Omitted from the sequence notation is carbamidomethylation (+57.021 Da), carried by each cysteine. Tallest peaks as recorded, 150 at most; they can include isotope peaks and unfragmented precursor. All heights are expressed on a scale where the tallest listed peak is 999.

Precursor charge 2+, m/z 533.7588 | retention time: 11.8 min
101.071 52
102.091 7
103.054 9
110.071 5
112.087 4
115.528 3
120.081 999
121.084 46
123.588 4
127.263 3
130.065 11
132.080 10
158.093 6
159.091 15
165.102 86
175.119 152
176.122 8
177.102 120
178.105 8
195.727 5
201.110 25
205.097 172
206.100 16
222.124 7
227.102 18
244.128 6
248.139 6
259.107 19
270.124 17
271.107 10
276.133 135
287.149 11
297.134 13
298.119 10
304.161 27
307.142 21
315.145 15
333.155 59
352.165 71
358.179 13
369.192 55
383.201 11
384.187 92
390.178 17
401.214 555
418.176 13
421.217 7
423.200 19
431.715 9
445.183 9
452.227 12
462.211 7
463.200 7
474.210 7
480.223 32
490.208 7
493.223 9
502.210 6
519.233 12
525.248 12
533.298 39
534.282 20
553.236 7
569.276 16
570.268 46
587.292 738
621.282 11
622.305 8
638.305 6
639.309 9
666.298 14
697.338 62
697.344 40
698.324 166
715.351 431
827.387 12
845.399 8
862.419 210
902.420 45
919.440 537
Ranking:
* FGFQWPER, probability 0.99
Modifications: none | Monoisotopic mass: 1065.5032 Da | Precursor mass error: -0.2 ppm | Share of listed intensity explained: 89% | Precursor neutral mass: 1065.503 Da
Peak annotations:
101.071,Q immonium
112.087,R-NH3 immonium
120.081,F immonium
121.084,F immonium+i
158.093,y1-NH3
159.091,W immonium
175.119,y1
176.122,y1+i
177.102,a2
178.105,a2+i
205.097,b2
206.100,b2+i
227.102,internal PE
248.139,internal FQ-CO
276.133,internal FQ
287.149,internal QW-CO
304.161,y2
315.145,internal QW
333.155,internal GFQ
352.165,b3
358.179,y5^2
383.201,y3-H2O
384.187,y3-NH3
401.214,y3
423.200,y6-NH3^2
431.715,y6^2
452.227,a4
462.211,b4-H2O
463.200,b4-NH3
480.223,b4
519.233,internal GFQW
525.248,parent-NH3^2
570.268,y4-NH3
587.292,y4
638.305,a5
666.298,b5
697.344,y5-H2O
698.324,y5-NH3
715.351,y5
845.399,y6-NH3
862.419,y6
902.420,y7-NH3
919.440,y7

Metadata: The proteins were cleaved with trypsin. The data come from Orbitrap Fusion Lumos.